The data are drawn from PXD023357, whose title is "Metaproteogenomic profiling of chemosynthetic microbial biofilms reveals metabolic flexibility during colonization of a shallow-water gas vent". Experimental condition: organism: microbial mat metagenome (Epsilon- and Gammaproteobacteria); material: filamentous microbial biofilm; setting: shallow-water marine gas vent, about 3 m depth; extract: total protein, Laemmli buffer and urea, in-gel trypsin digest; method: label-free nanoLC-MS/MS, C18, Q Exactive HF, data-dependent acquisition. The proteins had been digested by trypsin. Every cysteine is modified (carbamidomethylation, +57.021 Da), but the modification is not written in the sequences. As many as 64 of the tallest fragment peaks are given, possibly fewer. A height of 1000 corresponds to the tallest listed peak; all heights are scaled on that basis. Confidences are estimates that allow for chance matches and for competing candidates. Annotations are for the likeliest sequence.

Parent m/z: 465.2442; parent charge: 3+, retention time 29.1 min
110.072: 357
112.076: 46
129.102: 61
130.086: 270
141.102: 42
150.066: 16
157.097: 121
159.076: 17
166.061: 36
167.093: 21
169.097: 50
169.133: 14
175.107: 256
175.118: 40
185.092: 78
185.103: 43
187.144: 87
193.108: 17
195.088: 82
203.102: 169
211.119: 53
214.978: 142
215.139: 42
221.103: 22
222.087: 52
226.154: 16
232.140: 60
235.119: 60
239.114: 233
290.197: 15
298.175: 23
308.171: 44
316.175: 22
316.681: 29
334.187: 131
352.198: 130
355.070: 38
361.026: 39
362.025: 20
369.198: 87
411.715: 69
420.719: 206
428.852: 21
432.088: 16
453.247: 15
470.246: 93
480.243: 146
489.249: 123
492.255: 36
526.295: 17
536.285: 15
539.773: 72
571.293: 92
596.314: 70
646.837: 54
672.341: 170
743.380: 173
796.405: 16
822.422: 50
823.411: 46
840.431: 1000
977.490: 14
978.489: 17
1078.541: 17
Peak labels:
y8: 840.431
immonium H: 110.072
a2: 175.107
internal-TH: 239.114
y8++: 420.719
y7: 743.380
y6: 672.341
b2: 203.102
y9-H2O++: 480.243
internal-ITH-H2O: 334.187
internal-ITH: 352.198
y9++: 489.249
y4: 470.246
y5: 571.293
y3: 369.198
internal-TI-CO: 187.144
internal-HG: 195.088
b2-H2O: 185.092
y10++: 539.773
y11++: 596.314
y8-H2O++: 411.715
internal-HP: 235.119
y2: 232.140
y12++: 646.837
internal-TH-CO: 211.119
internal-PA: 169.097
y8-H2O: 822.422
y8-NH3: 823.411
y3++: 185.103
internal-TI: 215.139
internal-PA-CO: 141.102
y1: 175.118
b3-H2O: 298.175
internal-TH-H2O: 221.103
internal-HG-CO: 167.093
y10: 1078.541
b5-H2O: 536.285
internal-TITH: 453.247
y9: 977.490
Candidate peptides:
1. TTITHPATTTHGR 0.99
Chemical formula: C58H96N20O20 | Mass error: -0.1 ppm | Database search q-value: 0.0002 | Neutral mass: 1392.711 Da